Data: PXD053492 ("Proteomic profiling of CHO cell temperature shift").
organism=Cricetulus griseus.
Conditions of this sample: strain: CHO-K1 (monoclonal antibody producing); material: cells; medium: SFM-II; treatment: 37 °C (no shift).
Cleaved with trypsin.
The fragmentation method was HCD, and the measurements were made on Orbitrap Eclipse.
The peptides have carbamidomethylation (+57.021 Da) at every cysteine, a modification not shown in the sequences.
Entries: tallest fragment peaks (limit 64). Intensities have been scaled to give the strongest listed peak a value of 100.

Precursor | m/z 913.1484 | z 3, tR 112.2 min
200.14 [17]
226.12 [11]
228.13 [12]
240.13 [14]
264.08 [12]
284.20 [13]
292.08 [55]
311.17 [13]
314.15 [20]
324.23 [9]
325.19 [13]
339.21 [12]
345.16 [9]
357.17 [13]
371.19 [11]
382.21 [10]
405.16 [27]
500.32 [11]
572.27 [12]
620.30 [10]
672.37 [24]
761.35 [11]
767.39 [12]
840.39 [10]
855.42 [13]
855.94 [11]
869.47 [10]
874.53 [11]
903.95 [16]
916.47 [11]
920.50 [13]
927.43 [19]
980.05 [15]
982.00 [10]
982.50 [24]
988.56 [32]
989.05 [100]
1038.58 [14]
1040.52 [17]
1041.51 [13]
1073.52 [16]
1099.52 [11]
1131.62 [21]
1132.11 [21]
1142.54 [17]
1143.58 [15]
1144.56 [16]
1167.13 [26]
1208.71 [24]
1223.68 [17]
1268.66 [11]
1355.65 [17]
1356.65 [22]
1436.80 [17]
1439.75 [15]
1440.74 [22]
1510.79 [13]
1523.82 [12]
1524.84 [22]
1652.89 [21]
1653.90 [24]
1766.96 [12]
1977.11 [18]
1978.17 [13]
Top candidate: MCLAADVPLIESGTAGYLGQ(deam)VTTIKK
Estimated confidence: 0.25
Also possible: none close
Matched peaks:
200.14 [17] unknown
226.12 [11] unknown
228.13 [12] unknown
240.13 [14] unknown
264.08 [12] a2
284.20 [13] unknown
292.08 [55] b2
311.17 [13] unknown
314.15 [20] unknown
324.23 [9] int(PLI)
325.19 [13] unknown
339.21 [12] unknown
345.16 [9] unknown
357.17 [13] unknown
371.19 [11] unknown
382.21 [10] unknown
405.16 [27] b3
500.32 [11] unknown
572.27 [12] unknown
620.30 [10] unknown
672.37 [24] unknown
761.35 [11] b7
767.39 [12] unknown
840.39 [10] b8-H2O
855.42 [13] unknown
855.94 [11] unknown
869.47 [10] y25+++
874.53 [11] unknown
903.95 [16] unknown
916.47 [11] unknown
920.50 [13] unknown
927.43 [19] unknown
980.05 [15] y19-H2O++
982.00 [10] unknown
982.50 [24] unknown
988.56 [32] unknown
989.05 [100] y19++
1038.58 [14] y20++
1040.52 [17] unknown
1041.51 [13] unknown
1073.52 [16] unknown
1099.52 [11] unknown
1131.62 [21] y22++
1132.11 [21] unknown
1142.54 [17] unknown
1143.58 [15] unknown
1144.56 [16] unknown
1167.13 [26] y23++
1208.71 [24] y11
1223.68 [17] y24++
1268.66 [11] unknown
1355.65 [17] unknown
1356.65 [22] unknown
1436.80 [17] unknown
1439.75 [15] unknown
1440.74 [22] unknown
1510.79 [13] unknown
1523.82 [12] unknown
1524.84 [22] y15
1652.89 [21] unknown
1653.90 [24] y16
1766.96 [12] y17
1977.11 [18] y19
1978.17 [13] unknown